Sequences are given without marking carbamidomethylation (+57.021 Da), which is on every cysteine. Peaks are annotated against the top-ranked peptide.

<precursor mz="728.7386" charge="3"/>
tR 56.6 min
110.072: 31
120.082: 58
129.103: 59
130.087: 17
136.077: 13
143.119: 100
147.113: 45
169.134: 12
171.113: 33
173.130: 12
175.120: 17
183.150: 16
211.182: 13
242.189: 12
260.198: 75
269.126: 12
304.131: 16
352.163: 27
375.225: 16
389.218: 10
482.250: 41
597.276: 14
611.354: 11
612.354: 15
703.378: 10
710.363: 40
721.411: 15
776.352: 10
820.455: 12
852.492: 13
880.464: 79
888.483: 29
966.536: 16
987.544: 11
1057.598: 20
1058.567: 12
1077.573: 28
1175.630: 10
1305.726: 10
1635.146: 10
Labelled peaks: y(1) +K at 147.11; y(2) +L at 260.20; y(3) +N(deam) at 375.23; y(5) +HV at 611.35; y(7) +LQ at 852.49; y(8) +N at 966.54; b(2) +GI at 171.11; b(6) at 612.35; b(9) +PGN at 880.46; y(1)-H2O at 129.10; y(1)-NH3 at 130.09; y(2)-H2O at 242.19; y(9)-NH3 at 1077.57; a(2) at 143.12; internal PGN at 269.13; internal HVN(deam) at 352.16; H immonium at 110.07
Top hit: GILDGRPGNPLQNLQHVN(deam)LK (probable)
Mods: deamidation on N18 | Elemental formula: C95H158N30O29 | Theoretical neutral mass: 2183.1811 Da | Precursor mass error: +5.9 ppm | Share of listed intensity explained: 59% | Backbone bonds with an ion: 9 of 19 | Protein match: TBC1 domain family member 14 (TBC1D14, Q9P2M4) | Residues: 17-36 | Organism: Homo sapiens | Order not shown by the fragments: G1-I2, L3-R6, P7-N9, P10-Q12, L14-Q15, H16-V17

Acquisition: The sample originates from Homo sapiens. Peptide fragmentation: HCD.